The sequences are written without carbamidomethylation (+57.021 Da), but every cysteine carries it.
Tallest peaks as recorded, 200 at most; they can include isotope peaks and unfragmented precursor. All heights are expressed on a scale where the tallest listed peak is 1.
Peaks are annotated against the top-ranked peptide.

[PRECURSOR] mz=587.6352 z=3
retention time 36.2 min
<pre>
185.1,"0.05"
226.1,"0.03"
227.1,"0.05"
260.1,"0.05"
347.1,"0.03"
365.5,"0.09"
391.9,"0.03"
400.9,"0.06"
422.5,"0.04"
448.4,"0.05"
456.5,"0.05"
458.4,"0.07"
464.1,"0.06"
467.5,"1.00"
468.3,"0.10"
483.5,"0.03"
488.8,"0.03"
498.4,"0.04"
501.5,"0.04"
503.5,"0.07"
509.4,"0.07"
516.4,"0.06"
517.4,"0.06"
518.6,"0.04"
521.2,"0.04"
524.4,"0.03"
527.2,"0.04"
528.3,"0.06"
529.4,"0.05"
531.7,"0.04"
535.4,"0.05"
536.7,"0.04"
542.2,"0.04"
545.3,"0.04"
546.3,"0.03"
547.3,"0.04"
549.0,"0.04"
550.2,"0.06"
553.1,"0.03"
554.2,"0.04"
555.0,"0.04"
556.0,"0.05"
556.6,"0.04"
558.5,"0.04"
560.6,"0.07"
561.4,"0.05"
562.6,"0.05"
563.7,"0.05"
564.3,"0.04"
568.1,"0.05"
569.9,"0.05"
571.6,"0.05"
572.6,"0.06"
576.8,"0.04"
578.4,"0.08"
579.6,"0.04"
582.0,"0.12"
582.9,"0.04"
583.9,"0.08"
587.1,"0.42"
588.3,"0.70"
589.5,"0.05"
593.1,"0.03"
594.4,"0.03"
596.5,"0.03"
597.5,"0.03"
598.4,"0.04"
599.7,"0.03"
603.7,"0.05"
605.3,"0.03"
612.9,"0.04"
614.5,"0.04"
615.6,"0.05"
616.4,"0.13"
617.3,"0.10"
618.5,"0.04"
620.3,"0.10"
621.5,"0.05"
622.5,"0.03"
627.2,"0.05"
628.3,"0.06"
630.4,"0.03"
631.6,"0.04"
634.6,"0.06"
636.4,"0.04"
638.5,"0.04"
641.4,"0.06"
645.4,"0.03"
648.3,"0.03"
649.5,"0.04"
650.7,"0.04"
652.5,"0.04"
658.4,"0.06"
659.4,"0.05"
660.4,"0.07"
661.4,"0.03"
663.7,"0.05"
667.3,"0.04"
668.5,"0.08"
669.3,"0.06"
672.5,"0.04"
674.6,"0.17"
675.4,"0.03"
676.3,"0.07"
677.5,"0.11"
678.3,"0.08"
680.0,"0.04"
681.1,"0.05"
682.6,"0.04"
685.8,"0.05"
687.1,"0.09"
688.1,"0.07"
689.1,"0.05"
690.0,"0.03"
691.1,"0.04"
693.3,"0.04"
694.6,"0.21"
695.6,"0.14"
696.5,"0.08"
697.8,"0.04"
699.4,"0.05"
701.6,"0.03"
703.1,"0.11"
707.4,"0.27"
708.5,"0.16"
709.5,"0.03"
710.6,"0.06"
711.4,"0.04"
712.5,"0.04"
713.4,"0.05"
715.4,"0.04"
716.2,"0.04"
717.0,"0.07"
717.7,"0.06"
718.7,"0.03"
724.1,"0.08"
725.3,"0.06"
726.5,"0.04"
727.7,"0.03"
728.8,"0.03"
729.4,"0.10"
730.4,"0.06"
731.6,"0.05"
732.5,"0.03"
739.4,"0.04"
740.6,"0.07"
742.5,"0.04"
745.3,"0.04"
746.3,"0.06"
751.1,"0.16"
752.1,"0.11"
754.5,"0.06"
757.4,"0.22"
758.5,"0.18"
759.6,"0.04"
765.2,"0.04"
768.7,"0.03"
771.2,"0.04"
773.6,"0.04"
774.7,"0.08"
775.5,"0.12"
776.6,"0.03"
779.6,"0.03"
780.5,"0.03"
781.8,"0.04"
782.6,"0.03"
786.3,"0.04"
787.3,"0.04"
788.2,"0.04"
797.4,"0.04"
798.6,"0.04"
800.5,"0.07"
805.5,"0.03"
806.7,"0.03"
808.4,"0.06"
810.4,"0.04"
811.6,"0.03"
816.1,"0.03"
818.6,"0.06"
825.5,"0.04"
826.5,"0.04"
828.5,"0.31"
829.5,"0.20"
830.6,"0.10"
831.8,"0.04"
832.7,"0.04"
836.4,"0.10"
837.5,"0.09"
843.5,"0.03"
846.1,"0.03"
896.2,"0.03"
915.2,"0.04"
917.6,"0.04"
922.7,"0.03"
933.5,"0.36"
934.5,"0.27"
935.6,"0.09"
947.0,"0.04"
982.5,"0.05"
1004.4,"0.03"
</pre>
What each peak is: 620.3 y6, 707.4 y7 +S, 836.4 y8 +E, 933.5 y9 +P, 467.5 y9(2+), 757.4 b7, 828.5 b8 +A, 729.4 a7, 582.0 precursor-H2O(3+), 621.5 y6 iso1, 708.5 y7 iso1, 829.5 b8 iso1, 934.5 y9 iso1
Assignment: VLSKDDVAPESGDTTVK
Match probability: 99%
Monoisotopic mass: 1759.8840 Da
Precursor error: -0.1 ppm
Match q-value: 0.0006
From protein: Ribosomal L1 domain-containing protein 1 (RSL1D1, O76021)
Residues: 315-331
Species: Homo sapiens
Termini: one end was not made by the enzyme

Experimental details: This one is from Homo sapiens. Experimental condition: strain: HEK293 Flp-In T-REx; material: centrosome-nucleus complexes; extract: streptavidin pull-down (BioID). The peptides come from proteins digested with trypsin. Precursors were fragmented using CID; instrument: Orbitrap Fusion. Fragment tolerance: 0.5 m/z.